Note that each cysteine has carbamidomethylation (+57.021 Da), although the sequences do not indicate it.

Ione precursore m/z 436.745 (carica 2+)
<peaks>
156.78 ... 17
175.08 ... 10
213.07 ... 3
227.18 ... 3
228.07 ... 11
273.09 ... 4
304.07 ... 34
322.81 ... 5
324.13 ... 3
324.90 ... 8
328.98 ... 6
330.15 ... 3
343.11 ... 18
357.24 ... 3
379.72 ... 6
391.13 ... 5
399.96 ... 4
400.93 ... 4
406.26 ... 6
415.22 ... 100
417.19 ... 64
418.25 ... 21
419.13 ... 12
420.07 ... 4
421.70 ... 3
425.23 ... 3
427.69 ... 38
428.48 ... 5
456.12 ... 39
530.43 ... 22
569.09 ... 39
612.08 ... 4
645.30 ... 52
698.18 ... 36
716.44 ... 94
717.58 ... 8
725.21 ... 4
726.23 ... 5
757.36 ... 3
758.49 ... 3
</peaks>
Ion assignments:
* 175.08 = y1+ +R
* 304.07 = y2+ +E
* 417.19 = y3+ +L
* 530.43 = y4+ +L
* 716.44 = y6+ +EG
* 343.11 = b3+ +(carb)-LEG
* 456.12 = b4+ +L
* 569.09 = b5+ +L
* 698.18 = b6+ +E
* 324.90 = b3-H2O+
* 427.69 = precursor-H2O++
* 418.25 = y3+ iso1
* 717.58 = y6+ iso1
Proposed sequence: (carb)-LEGLLER
Reliability: leaning, 80%
Runners-up: (carb)-IEGLIER (doubtful, 5%)

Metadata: Sample source (organism): Mus musculus. Experimental condition: run type: fraction series; material: testis; extract: phosphopeptides, SCX-IMAC enrichment; fraction: 3. Proteolysis: trypsin. Fragmentation was carried out by CID, with LTQ Orbitrap as the instrument. Fragment m/z values are accurate only to about 0.5.